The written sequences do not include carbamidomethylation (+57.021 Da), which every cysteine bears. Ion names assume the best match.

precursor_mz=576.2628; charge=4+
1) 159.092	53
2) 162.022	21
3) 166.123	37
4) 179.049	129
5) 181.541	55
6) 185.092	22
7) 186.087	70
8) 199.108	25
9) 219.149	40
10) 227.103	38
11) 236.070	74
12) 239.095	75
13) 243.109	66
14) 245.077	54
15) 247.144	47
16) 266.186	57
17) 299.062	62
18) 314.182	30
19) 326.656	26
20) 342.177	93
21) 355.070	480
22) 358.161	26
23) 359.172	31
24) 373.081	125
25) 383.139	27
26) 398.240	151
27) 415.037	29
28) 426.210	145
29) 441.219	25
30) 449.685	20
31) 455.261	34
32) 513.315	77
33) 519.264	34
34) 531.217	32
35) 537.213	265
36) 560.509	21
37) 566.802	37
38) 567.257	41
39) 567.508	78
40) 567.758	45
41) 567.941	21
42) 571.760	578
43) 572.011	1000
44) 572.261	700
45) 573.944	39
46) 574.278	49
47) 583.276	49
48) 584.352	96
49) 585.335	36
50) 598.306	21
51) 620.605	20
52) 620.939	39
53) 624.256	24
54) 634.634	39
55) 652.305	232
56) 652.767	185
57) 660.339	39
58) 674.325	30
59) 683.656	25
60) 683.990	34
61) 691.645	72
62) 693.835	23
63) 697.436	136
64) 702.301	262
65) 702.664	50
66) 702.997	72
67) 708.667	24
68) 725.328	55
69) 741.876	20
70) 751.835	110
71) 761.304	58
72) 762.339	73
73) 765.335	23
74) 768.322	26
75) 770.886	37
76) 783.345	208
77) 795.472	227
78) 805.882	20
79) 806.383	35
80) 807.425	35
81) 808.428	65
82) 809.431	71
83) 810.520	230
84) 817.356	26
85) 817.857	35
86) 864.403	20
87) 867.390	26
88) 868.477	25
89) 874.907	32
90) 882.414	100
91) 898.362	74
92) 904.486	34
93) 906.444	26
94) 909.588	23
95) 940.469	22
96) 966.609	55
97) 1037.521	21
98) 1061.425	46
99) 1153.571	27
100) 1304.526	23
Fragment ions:
  179.049 y1+ +C
  236.070 y2+ +G
  383.139 y3+ +F
  537.213 y5+ +PG
  761.304 y7+ +SH
  898.362 y8+ +H
  449.685 y8++
  1061.425 y9+ +Y
  531.217 y9++
  624.256 y10++ +W
  1304.526 y11+ +G
  652.767 y11++
  702.301 y12++ +V
  751.835 y13++ +V
  817.356 y14++ +M
  620.605 y16+++ +PE
  691.645 y18+++ +GR
  725.328 y19+++ +T
  708.667 b19+++
  426.210 b4-NH3+
  652.305 b6-NH3+
  326.656 b6-NH3++
  783.345 b7-NH3+
  882.414 b8-NH3+
  441.219 b8-H2O++
  1037.521 b10-H2O+
  519.264 b10-H2O++
  693.835 b12-H2O++
  805.882 b14-H2O++
  874.907 b15-NH3++
  571.760 precursor-H2O++++
  572.011 precursor-NH3++++
  199.108 internal PE-CO
  227.103 internal PE
  359.172 internal PGFG
  159.092 imm. W
  572.261 precursor-NH3++++ M+1
  620.939 y16+++ M+1
  806.383 b14-H2O++ M+1
  817.857 y14++ M+1
Peptide call: QTGRPEMVVGWYHSHPGFGC
Confidence in the match: 99%
PTMs: only the fixed ones
From protein: 26S proteasome non-ATPase regulatory subunit 14 (PSMD14, O00487)
Precursor neutral mass: 2301.022 Da
Cleavage: one end was not made by the enzyme
Order not shown by the fragments: G3-R4, P5-E6, S14-H15, P16-G17

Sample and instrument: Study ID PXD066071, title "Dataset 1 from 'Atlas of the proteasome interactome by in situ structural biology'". The sample comes from Homo sapiens. The proteins underwent trypsin digestion. Run on Orbitrap Eclipse.